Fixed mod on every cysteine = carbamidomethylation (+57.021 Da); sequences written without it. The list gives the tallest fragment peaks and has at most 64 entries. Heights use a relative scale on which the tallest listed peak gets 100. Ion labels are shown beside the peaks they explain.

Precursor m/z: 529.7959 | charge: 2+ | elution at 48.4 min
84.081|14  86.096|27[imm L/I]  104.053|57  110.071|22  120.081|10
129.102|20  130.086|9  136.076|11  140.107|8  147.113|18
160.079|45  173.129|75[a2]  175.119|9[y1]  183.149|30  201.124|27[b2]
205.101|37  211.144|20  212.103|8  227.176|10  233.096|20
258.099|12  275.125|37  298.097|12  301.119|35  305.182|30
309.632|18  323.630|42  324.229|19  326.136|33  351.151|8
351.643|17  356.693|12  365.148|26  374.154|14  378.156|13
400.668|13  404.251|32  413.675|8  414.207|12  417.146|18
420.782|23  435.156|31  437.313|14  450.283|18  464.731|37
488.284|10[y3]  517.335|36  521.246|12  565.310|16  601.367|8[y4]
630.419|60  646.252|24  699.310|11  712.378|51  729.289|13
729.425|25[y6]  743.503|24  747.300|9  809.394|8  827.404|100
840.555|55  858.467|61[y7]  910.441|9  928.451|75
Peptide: TVEGALK[+56.0262]ER
Est. probability: 40%

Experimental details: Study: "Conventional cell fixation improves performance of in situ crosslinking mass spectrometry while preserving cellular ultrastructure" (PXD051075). The study covers Escherichia coli and Homo sapiens. The sample: strain: A549; material: cells; treatment: 4% formaldehyde fixation; dose: 1 mM labeling reagent; time: 30 min labeling; medium: Ham's F-12K with 10% FBS. Peptides were generated by digestion with trypsin. Instrument: Orbitrap Eclipse (fragmentation by HCD).